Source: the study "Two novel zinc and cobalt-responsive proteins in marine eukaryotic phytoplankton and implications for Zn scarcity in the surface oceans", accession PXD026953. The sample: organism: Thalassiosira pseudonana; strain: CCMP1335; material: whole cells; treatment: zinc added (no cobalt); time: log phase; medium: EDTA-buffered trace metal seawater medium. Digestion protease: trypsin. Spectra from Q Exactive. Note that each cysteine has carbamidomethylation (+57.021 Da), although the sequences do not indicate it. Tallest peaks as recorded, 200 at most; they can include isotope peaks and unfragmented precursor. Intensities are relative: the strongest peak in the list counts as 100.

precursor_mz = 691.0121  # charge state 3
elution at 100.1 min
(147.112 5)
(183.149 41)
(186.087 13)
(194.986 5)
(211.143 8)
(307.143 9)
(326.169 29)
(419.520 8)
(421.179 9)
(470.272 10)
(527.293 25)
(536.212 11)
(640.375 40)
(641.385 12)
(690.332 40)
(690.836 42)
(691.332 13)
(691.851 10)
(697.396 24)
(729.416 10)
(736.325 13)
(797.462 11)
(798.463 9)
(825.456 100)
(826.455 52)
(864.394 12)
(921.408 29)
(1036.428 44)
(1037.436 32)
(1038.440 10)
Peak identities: y1 147.112, internal-PI-CO 183.149, internal-GQ 186.087, internal-PI 211.143, y2 307.143, internal-PID 326.169, b4 470.272, b5 527.293, y4 536.212, b6 640.375, b7 697.396, y6 736.325, a8 797.462, a8 isotope 798.463, b8 825.456, b8 isotope 826.455, y8 864.394, y9 921.408, y10 1036.428, y10 isotope 1037.436, y10 2nd isotope 1038.440
Best match: RVVDGIGQPIDGGASLDNCK
Estimated confidence: confident, 99%
Next best: nothing close
Mods: only the fixed ones
Elemental formula: C85H143N27O31S
Monoisotopic mass: 2070.0164 Da
Error: -0.9 ppm
Bond coverage: 12 of 19
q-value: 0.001
Neutral mass: 2070.014 Da
Residues the ladder does not order: R1-D4, P9-I10, G13-A14, S15-L16, D17-N18